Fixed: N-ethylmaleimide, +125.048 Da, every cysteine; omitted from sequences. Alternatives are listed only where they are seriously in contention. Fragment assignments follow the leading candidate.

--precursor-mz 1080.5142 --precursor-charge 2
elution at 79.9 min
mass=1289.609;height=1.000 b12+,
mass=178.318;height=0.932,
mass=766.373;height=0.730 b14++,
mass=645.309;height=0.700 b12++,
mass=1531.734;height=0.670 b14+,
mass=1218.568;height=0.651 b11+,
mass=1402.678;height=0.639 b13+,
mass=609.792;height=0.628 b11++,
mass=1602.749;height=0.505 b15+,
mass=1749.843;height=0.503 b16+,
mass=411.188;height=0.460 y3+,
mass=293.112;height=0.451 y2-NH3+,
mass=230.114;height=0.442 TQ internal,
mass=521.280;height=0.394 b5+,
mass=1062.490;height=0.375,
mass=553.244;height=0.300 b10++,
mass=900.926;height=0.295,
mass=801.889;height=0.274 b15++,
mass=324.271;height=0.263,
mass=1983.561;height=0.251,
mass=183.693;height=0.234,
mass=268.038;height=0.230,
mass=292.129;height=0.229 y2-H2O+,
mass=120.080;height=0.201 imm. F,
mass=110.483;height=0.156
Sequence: AAQLHPDNEELALEAFTQY
Confidence: highly likely
PTMs: none | Precursor mass error: -1.5 ppm | Explained intensity: 76% | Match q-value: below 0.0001 | From protein: Actin cytoskeleton organization protein (FGENESH: predicted gene_7.191, A0A0K3CHD2) | Protein positions: 127-145 | Taxon: Rhodotorula toruloides | Precursor neutral mass: 2159.014 Da

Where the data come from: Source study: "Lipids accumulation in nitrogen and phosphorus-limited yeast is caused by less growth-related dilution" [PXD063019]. The study's record names Yarrowia lipolytica and Rhodotorula toruloides. Recorded for this sample: strain: IFO0880; material: cells; method: label-free data-dependent acquisition, Orbitrap Fusion Lumos. Proteolysis was carried out with trypsin. Ions fragmented via HCD.